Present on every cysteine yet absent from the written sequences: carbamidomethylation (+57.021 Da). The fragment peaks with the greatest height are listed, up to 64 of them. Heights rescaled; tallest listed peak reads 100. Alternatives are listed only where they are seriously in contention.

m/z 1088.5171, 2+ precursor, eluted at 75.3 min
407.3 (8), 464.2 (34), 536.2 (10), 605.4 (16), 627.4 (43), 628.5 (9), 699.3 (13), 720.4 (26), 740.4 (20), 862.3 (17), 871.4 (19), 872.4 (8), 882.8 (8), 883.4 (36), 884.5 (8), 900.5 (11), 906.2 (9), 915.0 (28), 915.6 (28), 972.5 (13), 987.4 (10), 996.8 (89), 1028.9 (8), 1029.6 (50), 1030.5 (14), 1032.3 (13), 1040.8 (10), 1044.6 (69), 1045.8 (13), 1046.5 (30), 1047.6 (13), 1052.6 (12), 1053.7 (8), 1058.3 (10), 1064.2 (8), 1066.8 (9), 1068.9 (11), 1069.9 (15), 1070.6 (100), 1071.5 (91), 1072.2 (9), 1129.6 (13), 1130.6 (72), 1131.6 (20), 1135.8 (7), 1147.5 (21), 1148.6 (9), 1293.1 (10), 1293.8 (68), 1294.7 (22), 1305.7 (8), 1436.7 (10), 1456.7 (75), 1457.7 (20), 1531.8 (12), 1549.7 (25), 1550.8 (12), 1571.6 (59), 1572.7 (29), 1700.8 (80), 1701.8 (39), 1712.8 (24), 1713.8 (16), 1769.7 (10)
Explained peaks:
407.3	y3
464.2	y4
627.4	y5
740.4	y6
871.4	y7
972.5	y8
1029.6	y9
1130.6	y10
1293.8	y11
1456.7	y12
1571.6	y13
1700.8	y14
915.0	y15^2
996.8	y16^2
605.4	b5
720.4	b6
883.4	b7
1046.5	b8
1147.5	b9
1305.7	b11
1436.7	b12
1549.7	b13
1712.8	b14
1769.7	b15
987.4	y16-18^2
1129.6	b9-18
1531.8	b13-18
628.5	y5 iso1
872.4	y7 iso1
884.5	b7 iso1
1030.5	y9 iso1
1047.6	b8 iso1
1131.6	y10 iso1
1148.6	b9 iso1
1294.7	y11 iso1
1457.7	y12 iso1
1550.8	b13 iso1
1572.7	y13 iso1
1701.8	y14 iso1
1713.8	b14 iso1
Putative peptide: IAYKEDYYTGTMIYGPYK - confident
PTMs: none
Error: -1.7 ppm
Intensity explained: 69%
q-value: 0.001
Protein match: Leucine--tRNA ligase, cytoplasmic (CDC60, P26637)
Organism: Saccharomyces cerevisiae
Neutral mass: 2175.020 Da

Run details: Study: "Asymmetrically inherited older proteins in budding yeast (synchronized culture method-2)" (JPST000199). Source species: Saccharomyces cerevisiae. Sample conditions: run type: fraction series; material: daughter cells; time: one synchronized cell cycle from virgin G1 cells; fraction: 12. The digestion used trypsin. The mass spectrometer used for acquisition was LTQ Orbitrap. The fragment scans are low resolution (about ±0.5 m/z).